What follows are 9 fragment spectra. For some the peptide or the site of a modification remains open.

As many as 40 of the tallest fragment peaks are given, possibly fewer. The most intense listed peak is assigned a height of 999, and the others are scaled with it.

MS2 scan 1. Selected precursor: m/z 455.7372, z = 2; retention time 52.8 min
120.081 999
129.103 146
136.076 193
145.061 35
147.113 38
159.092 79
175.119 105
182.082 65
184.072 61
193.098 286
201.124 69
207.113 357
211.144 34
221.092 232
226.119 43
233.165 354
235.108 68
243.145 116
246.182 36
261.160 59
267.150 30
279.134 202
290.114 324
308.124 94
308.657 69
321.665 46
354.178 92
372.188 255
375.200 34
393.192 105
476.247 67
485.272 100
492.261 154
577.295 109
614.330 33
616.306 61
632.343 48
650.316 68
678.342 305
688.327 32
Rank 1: FLN(deam)KQPY, probability 30%; else FLNKQ(deam)PY, probability 10%
Same sequence; the site is what is uncertain.
Peak assignments (first sequence): 182.082: y1; 279.134: y2; 650.316: y5; 261.160: b2; 632.343: b5; 614.330: b5-H2O; 233.165: a2; 372.188: internal N(deam)KQ; 485.272: internal LN(deam)KQ; 120.081: immonium F; 136.076: immonium Y

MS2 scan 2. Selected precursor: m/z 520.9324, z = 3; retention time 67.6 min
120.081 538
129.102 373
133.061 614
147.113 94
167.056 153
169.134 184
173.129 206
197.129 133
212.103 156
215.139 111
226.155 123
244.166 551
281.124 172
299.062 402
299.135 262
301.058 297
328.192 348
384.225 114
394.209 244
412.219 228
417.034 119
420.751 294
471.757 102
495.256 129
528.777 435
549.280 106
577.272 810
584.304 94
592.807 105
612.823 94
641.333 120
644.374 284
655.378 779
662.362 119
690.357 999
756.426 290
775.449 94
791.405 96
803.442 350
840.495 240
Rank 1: KLTALDYHNPAGFN, probability 85%
Monoisotopic mass: 1559.7732 Da | Organism: Homo sapiens
Peak assignments: 133.061: y1; 471.757: b8^2; 528.777: b9^2; 612.823: b11^2; 641.333: b12^2; 120.081: immonium F

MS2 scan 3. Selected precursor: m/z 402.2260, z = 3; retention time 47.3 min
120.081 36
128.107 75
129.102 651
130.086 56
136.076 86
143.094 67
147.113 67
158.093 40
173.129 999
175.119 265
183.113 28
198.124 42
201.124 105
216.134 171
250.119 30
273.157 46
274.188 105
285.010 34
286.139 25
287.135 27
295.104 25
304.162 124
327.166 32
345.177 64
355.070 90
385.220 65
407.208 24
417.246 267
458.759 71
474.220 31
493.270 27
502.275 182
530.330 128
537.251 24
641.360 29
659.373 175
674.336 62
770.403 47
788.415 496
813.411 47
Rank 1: STLKDEIIER via the M+1 peak, probability 75%; else SLTKDEIIER via the M+1 peak, probability 25%
The order of two neighbouring residues is in doubt.
Peak assignments (first sequence): 175.119: y1; 304.162: y2; 417.246: y3; 530.330: y4; 659.373: y5; 674.336: b6; 158.093: y1-NH3; 287.135: y2-NH3; 641.360: y5-H2O

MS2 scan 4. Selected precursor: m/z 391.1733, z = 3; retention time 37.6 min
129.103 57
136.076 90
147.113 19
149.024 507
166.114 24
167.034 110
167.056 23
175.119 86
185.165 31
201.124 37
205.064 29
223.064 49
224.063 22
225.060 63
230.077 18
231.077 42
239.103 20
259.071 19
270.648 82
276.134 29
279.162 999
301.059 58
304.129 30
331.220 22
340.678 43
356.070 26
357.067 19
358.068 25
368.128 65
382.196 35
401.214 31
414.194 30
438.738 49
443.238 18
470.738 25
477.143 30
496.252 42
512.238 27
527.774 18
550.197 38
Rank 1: M(ox)GYMDPRER via the M+1 peak, probability 90%
Monoisotopic mass: 1169.4958 Da | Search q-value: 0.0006 | Organism: Homo sapiens
Peak assignments: 175.119: y1; 279.162: y4^2; 512.238: y8^2; 205.064: b2; 368.128: b3; 443.238: y3-NH3; 270.648: y4-NH3^2; 304.129: b3-CH4SO; 550.197: b5-CH4SO; 136.076: immonium Y

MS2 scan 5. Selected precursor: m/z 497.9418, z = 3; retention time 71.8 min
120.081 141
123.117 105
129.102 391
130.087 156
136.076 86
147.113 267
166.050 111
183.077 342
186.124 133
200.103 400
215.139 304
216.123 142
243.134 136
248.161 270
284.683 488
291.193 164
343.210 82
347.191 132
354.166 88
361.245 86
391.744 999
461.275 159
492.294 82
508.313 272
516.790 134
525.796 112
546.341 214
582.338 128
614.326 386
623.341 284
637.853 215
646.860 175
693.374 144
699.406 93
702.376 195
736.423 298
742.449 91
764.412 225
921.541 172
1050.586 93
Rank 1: AQELEGKLN(deam)FLTK, probability 99%
Monoisotopic mass: 1490.7981 Da | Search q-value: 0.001 | Organism: Homo sapiens
Peak assignments: 147.113: y1; 248.161: y2; 361.245: y3; 508.313: y4; 623.341: y5; 736.423: y6; 921.541: y8; 461.275: y8^2; 1050.586: y9; 525.796: y9^2; 582.338: y10^2; 646.860: y11^2; 200.103: b2; 129.102: y1-H2O; 130.087: y1-NH3; 516.790: y9-H2O^2; 637.853: y11-H2O^2; 702.376: y12-NH3^2; 183.077: b2-NH3; 186.124: internal GK; 215.139: internal LT; 243.134: internal EL; 120.081: immonium F

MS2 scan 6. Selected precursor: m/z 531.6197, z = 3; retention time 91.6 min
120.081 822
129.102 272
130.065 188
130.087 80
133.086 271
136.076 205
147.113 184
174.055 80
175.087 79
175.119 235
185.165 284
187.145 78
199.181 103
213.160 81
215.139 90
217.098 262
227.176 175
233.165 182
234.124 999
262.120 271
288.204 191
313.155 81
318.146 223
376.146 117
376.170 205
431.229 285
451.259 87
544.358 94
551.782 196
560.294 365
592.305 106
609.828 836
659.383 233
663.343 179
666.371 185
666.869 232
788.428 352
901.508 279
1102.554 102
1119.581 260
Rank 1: NFIVW(diox)LEDQKIR, probability 90%
Monoisotopic mass: 1591.8358 Da | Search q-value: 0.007 | Organism: Homo sapiens
Peak assignments: 175.119: y1; 288.204: y2; 544.358: y4; 659.383: y5; 788.428: y6; 901.508: y7; 451.259: y7^2; 1119.581: y8; 560.294: y8^2; 609.828: y9^2; 666.371: y10^2; 262.120: b2; 1102.554: y8-NH3; 551.782: y8-NH3^2; 234.124: a2; 185.165: internal IV-CO; 213.160: internal IV; 318.146: internal VW(diox); 431.229: internal IVW(diox); 120.081: immonium F; 666.869: y10^2+i

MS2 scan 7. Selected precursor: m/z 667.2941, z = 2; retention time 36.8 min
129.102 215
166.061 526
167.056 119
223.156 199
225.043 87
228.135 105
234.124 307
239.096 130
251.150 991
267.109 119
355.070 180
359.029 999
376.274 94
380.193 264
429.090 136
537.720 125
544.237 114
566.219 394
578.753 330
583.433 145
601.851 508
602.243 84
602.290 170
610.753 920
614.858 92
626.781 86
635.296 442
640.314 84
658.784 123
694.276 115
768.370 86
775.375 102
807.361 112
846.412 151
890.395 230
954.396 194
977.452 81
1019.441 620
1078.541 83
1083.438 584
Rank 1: IHEM(ox)LQPGQDQ with a sodium ion in place of a proton (+21.982 Da); the site is not settled, probability 90%
Organism: Homo sapiens
Peak assignments: 566.219: y5; 694.276: y6; 807.361: y7; 954.396: y8; 1083.438: y9; 610.753: y10^2; 251.150: b2; 380.193: b3; 640.314: b5; 768.370: b6; 890.395: y8-CH4SO; 1019.441: y9-CH4SO; 578.753: y10-CH4SO^2; 602.243: y10-NH3^2; 223.156: a2; 635.296: precursor-CH4SO^2; 658.784: precursor-NH3^2

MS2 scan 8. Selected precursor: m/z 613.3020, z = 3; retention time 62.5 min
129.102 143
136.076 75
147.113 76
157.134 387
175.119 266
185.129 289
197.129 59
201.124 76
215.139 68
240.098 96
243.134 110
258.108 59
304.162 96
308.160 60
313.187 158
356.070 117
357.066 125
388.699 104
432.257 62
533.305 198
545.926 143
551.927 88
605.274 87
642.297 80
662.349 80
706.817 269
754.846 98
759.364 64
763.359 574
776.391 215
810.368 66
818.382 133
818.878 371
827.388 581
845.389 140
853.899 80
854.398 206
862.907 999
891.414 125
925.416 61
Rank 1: IAQLEEQLDNETKER + a sodium ion in place of a proton (+21.982 Da) (site open), probability 90%
Organism: Homo sapiens
Peak assignments: 175.119: y1; 304.162: y2; 432.257: y3; 533.305: y4; 662.349: y5; 776.391: y6; 388.699: y6^2; 891.414: y7; 642.297: y10^2; 706.817: y11^2; 763.359: y12^2; 827.388: y13^2; 551.927: y13^3; 862.907: y14^2; 185.129: b2; 313.187: b3; 759.364: y6-NH3; 754.846: y12-NH3^2; 818.382: y13-H2O^2; 818.878: y13-NH3^2; 853.899: y14-H2O^2; 854.398: y14-NH3^2; 157.134: a2; 215.139: internal LE-CO; 243.134: internal LE

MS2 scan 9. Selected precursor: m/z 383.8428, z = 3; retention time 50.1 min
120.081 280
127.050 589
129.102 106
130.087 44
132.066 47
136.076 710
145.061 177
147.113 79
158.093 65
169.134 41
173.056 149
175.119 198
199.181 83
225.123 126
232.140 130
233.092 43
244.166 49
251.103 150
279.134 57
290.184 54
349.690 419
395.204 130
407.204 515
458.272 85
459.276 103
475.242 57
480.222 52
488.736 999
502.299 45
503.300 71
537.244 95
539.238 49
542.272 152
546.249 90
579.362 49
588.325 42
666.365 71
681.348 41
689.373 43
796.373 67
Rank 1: GDYDRFYGR via the M+1 peak, probability 99%
Monoisotopic mass: 1147.5047 Da | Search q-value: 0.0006 | Organism: Homo sapiens
Peak assignments: 175.119: y1; 232.140: y2; 395.204: y3; 542.272: y4; 349.690: y5^2; 407.204: y6^2; 488.736: y7^2; 546.249: y8^2; 173.056: b2; 158.093: y1-NH3; 681.348: y5-NH3; 796.373: y6-NH3; 480.222: y7-NH3^2; 537.244: y8-H2O^2; 145.061: a2; 120.081: immonium F; 136.076: immonium Y

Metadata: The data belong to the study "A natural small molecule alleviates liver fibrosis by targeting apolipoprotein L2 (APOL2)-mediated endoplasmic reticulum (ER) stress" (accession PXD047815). Derived from Homo sapiens. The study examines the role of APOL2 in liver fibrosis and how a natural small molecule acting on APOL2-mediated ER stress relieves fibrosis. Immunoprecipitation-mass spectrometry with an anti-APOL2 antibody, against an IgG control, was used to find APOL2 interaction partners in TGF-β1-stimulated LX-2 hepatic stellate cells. Experimental condition: strain: LX-2; material: cell lysate; treatment: TGF-β1. Proteins were cut into peptides with trypsin. Measured on Q Exactive (HCD).